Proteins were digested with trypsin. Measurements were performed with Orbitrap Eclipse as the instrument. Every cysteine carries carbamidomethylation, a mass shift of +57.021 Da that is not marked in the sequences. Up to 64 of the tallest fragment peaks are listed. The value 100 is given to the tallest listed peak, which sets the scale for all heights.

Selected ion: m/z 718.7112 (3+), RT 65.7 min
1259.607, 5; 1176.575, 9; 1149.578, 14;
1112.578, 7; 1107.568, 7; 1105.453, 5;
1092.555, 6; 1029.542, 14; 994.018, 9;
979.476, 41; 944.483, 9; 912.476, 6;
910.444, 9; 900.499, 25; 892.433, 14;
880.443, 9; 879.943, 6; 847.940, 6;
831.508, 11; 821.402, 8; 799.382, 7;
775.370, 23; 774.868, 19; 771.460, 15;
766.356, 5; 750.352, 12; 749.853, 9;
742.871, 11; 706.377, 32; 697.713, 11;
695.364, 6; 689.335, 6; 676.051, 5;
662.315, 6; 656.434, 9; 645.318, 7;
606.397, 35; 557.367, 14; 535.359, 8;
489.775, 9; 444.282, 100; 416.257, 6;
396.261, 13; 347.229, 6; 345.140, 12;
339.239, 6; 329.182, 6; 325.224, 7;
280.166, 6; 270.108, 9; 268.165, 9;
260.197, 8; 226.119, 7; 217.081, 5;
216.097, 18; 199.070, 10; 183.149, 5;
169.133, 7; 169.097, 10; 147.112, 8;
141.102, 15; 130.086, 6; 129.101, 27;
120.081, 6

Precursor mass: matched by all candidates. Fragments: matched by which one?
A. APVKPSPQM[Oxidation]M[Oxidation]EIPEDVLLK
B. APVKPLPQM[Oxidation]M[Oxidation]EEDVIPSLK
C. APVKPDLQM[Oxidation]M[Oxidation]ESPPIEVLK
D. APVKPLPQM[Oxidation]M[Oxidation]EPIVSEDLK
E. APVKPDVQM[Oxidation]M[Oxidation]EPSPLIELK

Candidate B, APVKPLPQM[Oxidation]M[Oxidation]EEDVIPSLK. Series b and y, matched ions: 6 for A, 22 for B, 6 for C, 15 for D and 6 for E.

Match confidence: 99%
Peak labels:
444.282 → y4
606.397 → b6
129.101 → y1-H2O
900.499 → y8
775.370 → y13^2 iso1
774.868 → y13^2
771.460 → y7
141.102 → a2
1029.542 → y9
557.367 → y5
396.261 → b4
750.352 → b13^2 iso1
831.508 → b8
742.871 → y13-CH4SO^2
169.097 → b2
1176.575 → y10
880.443 → y15^2 iso1
489.775 → b9^2
268.165 → b3
749.853 → b13^2
656.434 → y6
147.112 → y1
535.359 → int. PVKPL
260.197 → y2
1107.568 → b10-H2O
325.224 → int. PVK
799.382 → b14^2
1112.578 → y10-CH4SO
226.119 → int. PQ
847.940 → y15-CH4SO^2
130.086 → y1-NH3
662.315 → y11^2
347.229 → y3
416.257 → b8^2
879.943 → y15^2
339.239 → int. KPL
766.356 → y13-NH3^2